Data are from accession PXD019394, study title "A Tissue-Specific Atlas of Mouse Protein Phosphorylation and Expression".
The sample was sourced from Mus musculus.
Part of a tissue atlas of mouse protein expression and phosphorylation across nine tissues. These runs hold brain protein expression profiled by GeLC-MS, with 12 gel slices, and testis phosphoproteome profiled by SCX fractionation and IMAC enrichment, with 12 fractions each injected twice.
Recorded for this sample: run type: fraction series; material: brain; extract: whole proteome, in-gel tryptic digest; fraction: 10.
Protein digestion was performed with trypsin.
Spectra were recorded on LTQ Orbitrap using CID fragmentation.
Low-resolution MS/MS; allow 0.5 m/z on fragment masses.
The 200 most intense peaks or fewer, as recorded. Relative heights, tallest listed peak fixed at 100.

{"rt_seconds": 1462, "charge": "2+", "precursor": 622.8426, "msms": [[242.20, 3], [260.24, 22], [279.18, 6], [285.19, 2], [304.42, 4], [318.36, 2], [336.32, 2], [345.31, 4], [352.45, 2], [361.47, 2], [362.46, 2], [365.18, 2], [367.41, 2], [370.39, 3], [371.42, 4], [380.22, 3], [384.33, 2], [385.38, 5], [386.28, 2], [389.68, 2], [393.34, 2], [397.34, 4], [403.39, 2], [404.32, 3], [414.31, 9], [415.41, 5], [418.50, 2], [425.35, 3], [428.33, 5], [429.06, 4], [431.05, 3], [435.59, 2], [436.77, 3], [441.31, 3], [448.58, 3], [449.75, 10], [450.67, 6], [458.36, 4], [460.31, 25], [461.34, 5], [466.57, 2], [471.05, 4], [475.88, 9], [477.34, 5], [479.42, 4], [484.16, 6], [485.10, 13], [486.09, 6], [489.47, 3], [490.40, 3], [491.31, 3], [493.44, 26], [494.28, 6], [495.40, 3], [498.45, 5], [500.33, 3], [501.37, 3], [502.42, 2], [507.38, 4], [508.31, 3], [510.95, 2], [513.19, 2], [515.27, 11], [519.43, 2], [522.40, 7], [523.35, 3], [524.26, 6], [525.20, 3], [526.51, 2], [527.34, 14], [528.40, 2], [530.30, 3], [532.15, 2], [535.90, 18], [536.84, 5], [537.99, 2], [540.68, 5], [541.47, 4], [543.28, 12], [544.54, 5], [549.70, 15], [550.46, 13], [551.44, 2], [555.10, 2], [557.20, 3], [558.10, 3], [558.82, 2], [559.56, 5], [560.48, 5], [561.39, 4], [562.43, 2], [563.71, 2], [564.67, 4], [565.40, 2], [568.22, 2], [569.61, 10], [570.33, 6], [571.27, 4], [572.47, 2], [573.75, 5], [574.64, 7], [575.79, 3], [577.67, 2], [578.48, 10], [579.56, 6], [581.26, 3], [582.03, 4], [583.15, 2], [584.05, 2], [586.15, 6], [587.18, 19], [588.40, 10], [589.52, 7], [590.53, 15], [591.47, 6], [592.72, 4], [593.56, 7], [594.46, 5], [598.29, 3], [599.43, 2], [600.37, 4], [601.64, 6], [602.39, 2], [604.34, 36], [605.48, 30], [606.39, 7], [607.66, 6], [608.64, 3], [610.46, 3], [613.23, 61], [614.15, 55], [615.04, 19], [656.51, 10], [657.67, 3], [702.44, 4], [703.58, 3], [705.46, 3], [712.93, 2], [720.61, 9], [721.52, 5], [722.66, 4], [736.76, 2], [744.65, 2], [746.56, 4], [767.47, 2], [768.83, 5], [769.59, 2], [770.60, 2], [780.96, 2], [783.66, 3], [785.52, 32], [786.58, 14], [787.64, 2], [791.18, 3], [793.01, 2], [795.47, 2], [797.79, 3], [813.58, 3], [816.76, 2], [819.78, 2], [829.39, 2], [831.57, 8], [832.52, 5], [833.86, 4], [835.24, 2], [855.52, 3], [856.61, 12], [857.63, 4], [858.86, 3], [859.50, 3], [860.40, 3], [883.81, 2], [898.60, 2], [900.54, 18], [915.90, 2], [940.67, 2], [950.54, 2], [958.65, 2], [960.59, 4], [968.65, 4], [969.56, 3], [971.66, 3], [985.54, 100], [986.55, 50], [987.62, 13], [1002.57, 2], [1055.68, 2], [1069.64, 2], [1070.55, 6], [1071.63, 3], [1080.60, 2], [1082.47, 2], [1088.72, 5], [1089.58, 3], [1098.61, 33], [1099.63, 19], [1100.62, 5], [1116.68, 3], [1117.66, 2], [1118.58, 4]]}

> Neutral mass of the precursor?
Taking the proton mass 1.00728 off the m/z and then multiplying by 2 gives 1243.671 Da.

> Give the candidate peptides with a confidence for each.
RKEEIEAEIK (confident, 99%)

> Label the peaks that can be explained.
| m/z | ion |
|---|---|
| 260.24 | y2 |
| 460.31 | y4 |
| 702.44 | y6 |
| 831.57 | y7 |
| 285.19 | b2 |
| 414.31 | b3 |
| 543.28 | b4 |
| 656.51 | b5 |
| 785.52 | b6 |
| 856.61 | b7 |
| 985.54 | b8 |
| 493.44 | b8²⁺ |
| 1098.61 | b9 |
| 535.90 | y9-H2O²⁺ |
| 1080.60 | b9-H2O |
| 515.27 | a4 |
| 461.34 | y4 isotope |
| 657.67 | b5 isotope |
| 786.58 | b6 isotope |
| 832.52 | y7 isotope |
| 857.63 | b7 isotope |
| 986.55 | b8 isotope |
| 1099.63 | b9 isotope |

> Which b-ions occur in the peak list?
b2, b3, b4, b5, b6, b7, b8 and b9.

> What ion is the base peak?
The signal at m/z 985.54 corresponds to b8, namely the first 8 residues (RKEEIEAE), charge 1+.